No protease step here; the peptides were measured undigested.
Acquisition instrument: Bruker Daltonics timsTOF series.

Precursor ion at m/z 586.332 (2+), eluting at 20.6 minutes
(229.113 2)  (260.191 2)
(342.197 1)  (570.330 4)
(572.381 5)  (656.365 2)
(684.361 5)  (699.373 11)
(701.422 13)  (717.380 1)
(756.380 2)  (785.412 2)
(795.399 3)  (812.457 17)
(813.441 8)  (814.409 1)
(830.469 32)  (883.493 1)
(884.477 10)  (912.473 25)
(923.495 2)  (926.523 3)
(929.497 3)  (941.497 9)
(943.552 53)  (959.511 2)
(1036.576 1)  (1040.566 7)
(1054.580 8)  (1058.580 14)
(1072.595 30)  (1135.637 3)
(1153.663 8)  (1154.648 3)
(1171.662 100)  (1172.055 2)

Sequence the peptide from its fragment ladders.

The neutral mass is 1170.649 Da for the 2+ precursor at m/z 586.332.

y ladder as read from the C-terminus, with water plus a proton (19.018) as the base:
y2 260.191: +241.173 = a gap that could be K + L/I
y(n) 572.381: +312.190 = tentatively R + R
y(n) 701.422: +129.041 = E
y(n) 830.469: +129.047 = E
y(n) 943.552: +113.083 = L/I
y(n) 1072.595: +129.043 = E
MH+ - last y ion: 99.06 = V

b ions, from the N-terminus, starting at a proton (1.007):
b2 229.113: +228.106 = a gap that could be D + L/I, or E + V, or M + P, or N + N
b3 342.197: +113.084 = L/I
b(n) 756.380: +414.183 = an open gap
b(n) 912.473: +156.093 = a gap that could be R, or G + V
b(n) 1040.566: +128.093 = K
Delta mass, final b ion to full peptide (MH+ minus water): 113.08 = L/I

b 756.380 plus y 572.381 differs from the neutral mass plus two protons by 156.10 = R

So far the sequence reads VELEER<gap 156.093>KL, with masses in place of the unread parts. Mass does not tell L from I, so L stands for either.

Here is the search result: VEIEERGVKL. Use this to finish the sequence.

156.093 = GV (calculated 156.090)
Calculated mass 1170.661 Da; observed 1170.649 Da.

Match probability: 0.99
Matched peaks:
1171.662: precursor
943.552: y8
830.469: y7
1072.595: y9
912.473: b8
812.457: y7-H2O
701.422: y6
884.477: a8
813.441: y7-NH3
1054.580: y9-H2O
1040.566: b9
572.381: y5
795.399: b7-H2O
926.523: y8-NH3
229.113: b2
756.380: b6
260.191: y2
342.197: b3